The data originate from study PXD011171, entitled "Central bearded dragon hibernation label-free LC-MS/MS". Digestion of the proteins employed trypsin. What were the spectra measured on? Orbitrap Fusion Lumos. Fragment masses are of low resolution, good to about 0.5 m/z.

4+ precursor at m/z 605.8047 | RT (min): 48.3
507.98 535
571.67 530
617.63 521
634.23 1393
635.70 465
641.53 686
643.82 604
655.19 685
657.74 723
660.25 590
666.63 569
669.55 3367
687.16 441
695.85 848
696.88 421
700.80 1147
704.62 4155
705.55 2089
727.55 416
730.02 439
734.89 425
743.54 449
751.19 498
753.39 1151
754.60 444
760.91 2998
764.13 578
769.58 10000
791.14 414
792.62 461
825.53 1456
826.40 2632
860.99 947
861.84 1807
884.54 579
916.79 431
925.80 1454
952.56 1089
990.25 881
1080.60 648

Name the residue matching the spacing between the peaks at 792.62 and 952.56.
The match is cysteine (C) with carbamidomethylation: gap 159.94, residue mass 160.03.

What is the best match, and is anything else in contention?
LQEAEEAIEAANAKC(cam)SSLEKTK
Est. probability: 0.99

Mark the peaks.
- y13 2+, 704.62
- y15 2+, 825.53
- y17 2+, 925.80
- b7-H2O, 753.39
- y8, 952.56
- y16 2+, 860.99
- y18 2+, 990.25
- y9, 1080.60
- b8, 884.54
- y7, 792.62
- b14 2+, 734.89

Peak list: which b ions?
b8 and b14.